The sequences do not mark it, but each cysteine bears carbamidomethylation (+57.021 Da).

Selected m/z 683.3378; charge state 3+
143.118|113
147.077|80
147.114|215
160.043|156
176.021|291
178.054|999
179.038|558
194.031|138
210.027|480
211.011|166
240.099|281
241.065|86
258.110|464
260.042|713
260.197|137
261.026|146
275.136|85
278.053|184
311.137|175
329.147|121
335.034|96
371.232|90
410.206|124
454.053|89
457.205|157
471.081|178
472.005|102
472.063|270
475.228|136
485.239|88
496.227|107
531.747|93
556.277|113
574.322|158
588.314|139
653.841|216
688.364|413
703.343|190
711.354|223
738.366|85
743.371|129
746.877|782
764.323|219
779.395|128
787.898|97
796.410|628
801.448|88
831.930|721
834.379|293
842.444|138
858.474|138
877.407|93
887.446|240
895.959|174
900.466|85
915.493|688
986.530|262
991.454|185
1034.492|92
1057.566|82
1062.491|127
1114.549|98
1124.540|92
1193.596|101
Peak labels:
y1 +K 147.114
y2 +I 260.197
y5 +GEQ 574.322
y6 +N 688.364
y7 +I 801.448
y8 +G 858.474
y9 +G 915.493
y10 +A 986.530
y11 +A 1057.566
y14^2+ +D[Cation:Na]IN 711.354
y15^2+ +A 746.877
y16^2+ +V 796.410
y17^2+ +A 831.930
y18^2+ +Q 895.959
b3 +GAE 258.110
b5 +QA 457.205
b6 +V 556.277
b8 +AD[Cation:Na] 764.323
b9 +I 877.407
b10 +N 991.454
b11 +A 1062.491
y3-NH3 371.232
y15-NH3^2+ 738.366
y16-NH3^2+ 787.898
y18-NH3^2+ 887.446
b3-H2O 240.099
a11 1034.492
internal-AEQ-H2O 311.137
internal-AEQ 329.147
Call: GAEQAVADINAAGGINGEQIK with a sodium ion in place of a proton (+21.982 Da) (unlocalised)
Estimated probability: 0.90
Measured neutral mass: 2046.992 Da

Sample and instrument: For digestion, trypsin was used. What were the spectra measured on? Q Exactive.